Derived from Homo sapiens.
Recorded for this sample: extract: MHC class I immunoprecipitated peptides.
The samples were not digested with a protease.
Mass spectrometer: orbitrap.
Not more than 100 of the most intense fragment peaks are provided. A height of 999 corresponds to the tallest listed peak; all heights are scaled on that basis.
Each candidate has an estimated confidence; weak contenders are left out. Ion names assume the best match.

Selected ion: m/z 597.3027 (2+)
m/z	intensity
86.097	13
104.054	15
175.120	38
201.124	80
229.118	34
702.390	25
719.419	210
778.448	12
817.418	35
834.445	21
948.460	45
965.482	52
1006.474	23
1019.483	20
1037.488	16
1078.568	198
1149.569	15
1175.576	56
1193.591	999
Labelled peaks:
175.120	y1 +R
719.419	y6
834.445	y7 +D
965.482	y8 +M
1078.568	y9 +I
229.118	b2 +DI
1019.483	b9
702.390	y6-NH3
817.418	y7-NH3
948.460	y8-NH3
201.124	a2
1193.591	precursor
86.097	immonium L/I
104.054	immonium M
What it could be: {"DIMDSSLTRR": 0.99}
Molecular formula: C47H84N16O18S; Theoretical neutral mass: 1192.5870 Da; Intensity explained: 94%; Bond coverage: 5 of 9; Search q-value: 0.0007; Order taken from the database: S5-R9